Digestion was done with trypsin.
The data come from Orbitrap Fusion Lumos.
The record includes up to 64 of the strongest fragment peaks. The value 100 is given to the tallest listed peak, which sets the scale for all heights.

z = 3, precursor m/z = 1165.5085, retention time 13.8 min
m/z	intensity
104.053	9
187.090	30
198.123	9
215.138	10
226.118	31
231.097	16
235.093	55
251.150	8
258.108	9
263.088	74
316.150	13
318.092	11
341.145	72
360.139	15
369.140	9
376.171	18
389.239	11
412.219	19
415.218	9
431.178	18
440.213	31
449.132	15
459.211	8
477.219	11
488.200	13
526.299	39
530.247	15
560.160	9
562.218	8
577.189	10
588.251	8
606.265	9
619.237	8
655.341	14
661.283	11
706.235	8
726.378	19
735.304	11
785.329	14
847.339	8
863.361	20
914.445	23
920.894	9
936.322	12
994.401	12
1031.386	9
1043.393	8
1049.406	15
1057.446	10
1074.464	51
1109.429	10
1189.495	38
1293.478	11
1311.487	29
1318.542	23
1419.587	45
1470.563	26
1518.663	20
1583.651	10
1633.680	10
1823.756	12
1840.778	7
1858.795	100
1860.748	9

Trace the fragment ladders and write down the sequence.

The precursor has m/z 1165.5085 and charge 3+, which gives a neutral mass of 3493.504 Da.

The y series goes from the C-terminus, and its starting value is water plus a proton (19.018):
y(n) 389.239: +370.221 = a gap that this step does not resolve
y(n) 526.299: +137.060 = H
y(n) 655.341: +129.042 = E
y(n) 726.378: +71.037 = A
y(n) 914.445: +188.067 = a gap that fits G + M, or S + T (order open)
y(n) 1074.464: +160.019 = C(+57.02)
y(n) 1189.495: +115.031 = D
y(n) 1318.542: +129.047 = E
y(n) 1419.587: +101.045 = T
y(n) 1518.663: +99.076 = V
y(n) 1633.680: +115.017 = D
y(n) 1858.795: +225.115 = a gap that fits P + Q (order open)
Spacing between the final y ion and MH+: 1635.72 = a gap that this step does not resolve

b series, N-terminal end first, starting from the mass of a proton (1.007):
b2 263.088: +262.081 = a gap that fits D + F, or D + M(+15.99), or M + M (order open)
b3 376.171: +113.083 = L/I
b4 477.219: +101.048 = T
b5 606.265: +129.046 = E
b6 735.304: +129.039 = E
b7 863.361: +128.057 = Q
b8 994.401: +131.040 = M
b9 1109.429: +115.028 = D
b11 1311.487: +202.058 = a gap that fits A + M, or D + S (order open)

b 1311.487 plus y 1858.795 differs from the neutral mass plus two protons by 325.24 = a gap that this step does not resolve

Together the steps give [262.081 Da]LTEEQMD[202.058 Da][325.24 Da][225.115 Da]DVTEDC[Carbamidomethyl][188.067 Da]AEH[370.221 Da], with each open stretch written as its mass. L = Leu or Ile.

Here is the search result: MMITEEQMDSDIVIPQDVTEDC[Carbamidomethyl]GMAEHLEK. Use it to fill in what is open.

MM weighs 262.081, for the gap of 262.081.
SD weighs 202.059, for the gap of 202.058.
IVI weighs 325.237, for the gap of 325.24.
PQ weighs 225.111, for the gap of 225.115.
GM weighs 188.062, for the gap of 188.067.
LEK weighs 370.222, for the gap of 370.221.
Total: 3493.507 Da calculated, 3493.504 Da from the precursor.

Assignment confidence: 0.99
Fragment assignments: 389.24: y3; 526.30: y4; 655.34: y5; 726.38: y6; 914.45: y8; 1074.46: y9; 1189.50: y10; 1318.54: y11; 1419.59: y12; 1518.66: y13; 1633.68: y14; 1858.80: y16; 263.09: b2; 376.17: b3; 477.22: b4; 606.27: b5; 735.30: b6; 863.36: b7; 994.40: b8; 1109.43: b9; 1311.49: b11; 1057.45: y9-NH3; 1840.78: y16-H2O; 920.89: y16-H2O 2+; 459.21: b4-H2O; 588.25: b5-H2O; 1293.48: b11-H2O; 235.09: a2; 198.12: internal PQ-CO; 215.14: internal IT; 226.12: internal PQ; 231.10: internal TE; 251.15: internal HL; 258.11: internal EQ; 316.15: internal SDI; 318.09: internal DSD; 341.15: internal PQD; 360.14: internal TEE; 415.22: internal SDIV; 431.18: internal DSDI; 440.21: internal PQDV; 449.13: internal MDSD; 488.20: internal TEEQ; 104.05: imm. M